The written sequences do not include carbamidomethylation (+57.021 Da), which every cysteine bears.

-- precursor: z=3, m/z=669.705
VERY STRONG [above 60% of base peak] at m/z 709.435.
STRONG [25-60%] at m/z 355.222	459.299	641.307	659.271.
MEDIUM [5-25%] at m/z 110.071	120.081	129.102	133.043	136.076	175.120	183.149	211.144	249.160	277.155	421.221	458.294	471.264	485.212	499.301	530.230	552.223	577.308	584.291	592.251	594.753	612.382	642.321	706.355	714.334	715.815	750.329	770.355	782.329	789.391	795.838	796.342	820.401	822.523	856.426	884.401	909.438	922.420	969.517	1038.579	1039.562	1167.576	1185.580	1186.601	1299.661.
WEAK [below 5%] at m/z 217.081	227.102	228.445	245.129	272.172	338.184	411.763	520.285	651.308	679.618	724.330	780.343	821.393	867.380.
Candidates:
  LYLSHNQLSEIPLNLPR (confidence 99%)
PTMs: none
Calculated mass: 2006.0949 Da
Share of listed intensity explained: 42%
Bonds covered: 9 of 16
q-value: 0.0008
Protein: Asporin (Aspn, A0A1W2Q6A1)
Location: 160-176
Measured neutral mass: 2006.093 Da
Order not shown by the fragments: L1-Y2, L3-Q7, S9-E10, N14-L15
Peaks accounted for:
110.071 → imm(H)
136.076 → imm(Y)
175.120 → y1
183.149 → IP-CO internal
211.144 → IP internal
217.081 → SE internal
249.160 → a2
272.172 → y2
277.155 → b2
338.184 → LSH internal
355.222 → y6(2+)
411.763 → y7(2+)
499.301 → y4
584.291 → b10-H2O(2+)
612.382 → y5
709.435 → y6
822.523 → y7
856.426 → b7
969.517 → b8
1167.576 → b10-H2O
1185.580 → b10

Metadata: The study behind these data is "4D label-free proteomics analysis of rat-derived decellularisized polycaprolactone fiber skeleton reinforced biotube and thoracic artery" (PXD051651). Origin (species): Rattus norvegicus. Decellularized scaffolds trypsin-digested; peptides separated on EASY-nLC 1000 nano-UHPLC, NSI ionization, analysed label-free (4D) on Orbitrap Exploris 480. Sample details: material: decellularized polycaprolactone fiber reinforced biotube. The peptides come from proteins digested with trypsin. Spectra were acquired by HCD fragmentation.